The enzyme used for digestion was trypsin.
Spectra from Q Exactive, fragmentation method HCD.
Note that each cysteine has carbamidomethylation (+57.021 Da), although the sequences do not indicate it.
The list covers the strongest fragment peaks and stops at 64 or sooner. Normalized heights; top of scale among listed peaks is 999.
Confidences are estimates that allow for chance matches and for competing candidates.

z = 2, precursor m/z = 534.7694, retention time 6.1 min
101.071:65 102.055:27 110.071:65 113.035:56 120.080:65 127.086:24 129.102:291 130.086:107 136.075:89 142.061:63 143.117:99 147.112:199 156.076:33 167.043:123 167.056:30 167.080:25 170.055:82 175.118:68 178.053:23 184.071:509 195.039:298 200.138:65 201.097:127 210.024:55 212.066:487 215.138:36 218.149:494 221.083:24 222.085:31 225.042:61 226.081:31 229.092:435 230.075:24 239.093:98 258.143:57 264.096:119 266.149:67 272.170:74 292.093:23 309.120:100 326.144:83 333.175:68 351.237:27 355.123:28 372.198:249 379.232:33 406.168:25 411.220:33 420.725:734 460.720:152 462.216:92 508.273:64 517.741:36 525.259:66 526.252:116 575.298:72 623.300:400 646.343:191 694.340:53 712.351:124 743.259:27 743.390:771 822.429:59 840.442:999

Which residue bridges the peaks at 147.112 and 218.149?
Difference 71.037, in line with alanine (A) (residue mass 71.037).

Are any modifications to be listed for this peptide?
No.

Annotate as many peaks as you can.
y1 +K 147.112
y2 +A 218.149
y3 +D 333.175
y4 +E 462.216
y5 +I 575.298
y6 +A 646.343
y7 +P 743.390
y7++ 372.198
y8 +P 840.442
y8++ 420.725
b2 +NN 229.092
b3 +P 326.144
y1-H2O 129.102
y1-NH3 130.086
y2-H2O 200.138
y8-H2O 822.429
b2-NH3 212.066
b3-NH3 309.120
b4-NH3 406.168
a2 201.097
p-NH3++ 526.252
PPA internal 266.149
PPAI internal 379.232
PAIE internal 411.220
PPAIE internal 508.273
PPAIED internal 623.300
imm. E 102.055

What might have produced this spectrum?
NNPPAIEDAK (high, 99%)

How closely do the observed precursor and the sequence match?
Since the calculated m/z is 534.7696, the error works out to -0.5 ppm.

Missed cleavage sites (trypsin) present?
Zero.